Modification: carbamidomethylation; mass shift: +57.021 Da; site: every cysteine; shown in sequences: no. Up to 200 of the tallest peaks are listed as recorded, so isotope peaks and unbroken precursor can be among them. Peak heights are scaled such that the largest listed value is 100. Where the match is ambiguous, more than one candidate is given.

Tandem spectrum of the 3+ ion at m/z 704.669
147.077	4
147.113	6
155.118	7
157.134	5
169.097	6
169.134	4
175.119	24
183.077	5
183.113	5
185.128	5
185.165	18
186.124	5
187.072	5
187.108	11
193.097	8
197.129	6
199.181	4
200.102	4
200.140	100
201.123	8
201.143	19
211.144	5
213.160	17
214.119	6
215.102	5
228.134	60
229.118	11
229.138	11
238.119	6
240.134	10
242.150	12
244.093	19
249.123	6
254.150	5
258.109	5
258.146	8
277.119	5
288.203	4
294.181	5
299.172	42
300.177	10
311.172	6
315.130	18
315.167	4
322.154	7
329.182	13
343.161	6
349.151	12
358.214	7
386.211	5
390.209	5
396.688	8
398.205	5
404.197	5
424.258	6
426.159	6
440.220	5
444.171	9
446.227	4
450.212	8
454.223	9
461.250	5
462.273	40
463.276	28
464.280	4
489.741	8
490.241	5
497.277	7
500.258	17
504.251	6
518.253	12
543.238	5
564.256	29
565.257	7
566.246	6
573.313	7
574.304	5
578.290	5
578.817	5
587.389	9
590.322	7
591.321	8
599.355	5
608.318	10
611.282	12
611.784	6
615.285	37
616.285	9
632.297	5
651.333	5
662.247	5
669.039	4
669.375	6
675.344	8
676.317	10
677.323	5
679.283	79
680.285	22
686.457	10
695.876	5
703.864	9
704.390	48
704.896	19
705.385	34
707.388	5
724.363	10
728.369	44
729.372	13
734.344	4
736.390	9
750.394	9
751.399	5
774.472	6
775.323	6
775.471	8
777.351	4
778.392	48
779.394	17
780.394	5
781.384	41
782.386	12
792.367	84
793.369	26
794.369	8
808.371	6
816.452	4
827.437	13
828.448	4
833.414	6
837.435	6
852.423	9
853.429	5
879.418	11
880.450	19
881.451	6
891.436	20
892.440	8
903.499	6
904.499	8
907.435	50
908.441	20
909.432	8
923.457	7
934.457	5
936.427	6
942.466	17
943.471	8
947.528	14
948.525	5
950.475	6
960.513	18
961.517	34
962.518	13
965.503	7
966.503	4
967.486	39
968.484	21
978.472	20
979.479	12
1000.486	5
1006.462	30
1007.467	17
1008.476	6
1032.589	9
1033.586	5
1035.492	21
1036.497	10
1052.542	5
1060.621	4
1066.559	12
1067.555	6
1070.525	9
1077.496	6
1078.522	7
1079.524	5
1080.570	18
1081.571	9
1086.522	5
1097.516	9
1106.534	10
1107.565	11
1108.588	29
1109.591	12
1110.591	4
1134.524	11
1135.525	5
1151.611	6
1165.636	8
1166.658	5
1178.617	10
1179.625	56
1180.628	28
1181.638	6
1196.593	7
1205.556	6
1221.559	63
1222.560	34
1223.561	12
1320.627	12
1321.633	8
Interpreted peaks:
- y1, 175.119
- y2, 322.154
- y3, 450.212
- y4, 564.256
- y5, 679.283
- y6, 792.367
- y6++, 396.688
- y7, 891.436
- y7++, 446.227
- y8, 1006.462
- y9, 1077.496
- y10, 1134.524
- y11, 1205.556
- b6, 778.392
- b7, 907.435
- b7++, 454.223
- b8, 978.472
- b8++, 489.741
- b9, 1035.492
- b9++, 518.253
- b10, 1106.534
- b11, 1221.559
- b11++, 611.282
- b12, 1320.627
- y4-CH4SO, 500.258
- y5-CH4SO, 615.285
- y6-CH4SO, 728.369
- y7-CH4SO, 827.437
- y8-CH4SO, 942.466
- y10-CH4SO, 1070.525
- a6, 750.394
- a8, 950.475
- int AGA, 200.102
- int GAD, 244.093
- int EAG, 258.109
- int AGAD, 315.130
- int LDN, 343.161
- b8++ M+1, 490.241
- y4 M+1, 565.257
- b11++ M+1, 611.784
- y5-CH4SO M+1, 616.285
- y5 M+1, 680.285
- y6-CH4SO M+1, 729.372
- a6 M+1, 751.399
- b6 M+1, 779.394
- b6 M+2, 780.394
- y6 M+1, 793.369
- y6 M+2, 794.369
- y7-CH4SO M+1, 828.448
- y7 M+1, 892.440
- b7 M+1, 908.441
- y8-CH4SO M+1, 943.471
- b8 M+1, 979.479
- y8 M+1, 1007.467
- y8 M+2, 1008.476
- b9 M+1, 1036.497
- y10 M+1, 1135.525
- b11 M+1, 1222.560
- b11 M+2, 1223.561
- b12 M+1, 1321.633
Peptide call: YRDMLVEAGADVLDNQM[+15.9949]R [99%]
Modifications: oxidation on M17 | Monoisotopic mass: 2110.9776 Da | Precursor neutral mass: 2110.985 Da | Stretches of unproven order: Y1-V6
Probably mixed in: GSIALSVGGSYELR (2+, m/z 704.88): b3 258.146, y2 288.203, b4 329.182, y6 724.363, y7 781.384, y8 880.450, y9 967.486, y10 1080.570, y11 1151.611

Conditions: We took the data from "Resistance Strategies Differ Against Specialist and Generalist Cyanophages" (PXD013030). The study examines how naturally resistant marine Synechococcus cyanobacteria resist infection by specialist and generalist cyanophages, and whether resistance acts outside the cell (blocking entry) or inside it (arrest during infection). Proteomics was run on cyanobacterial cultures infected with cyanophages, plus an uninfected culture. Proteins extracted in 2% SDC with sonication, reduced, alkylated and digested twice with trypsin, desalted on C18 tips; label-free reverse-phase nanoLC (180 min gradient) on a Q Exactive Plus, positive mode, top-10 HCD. The sample: organism: Synechococcus; treatment: cyanophage infection. Peptides were generated by digestion with trypsin. Fragmentation mode: HCD.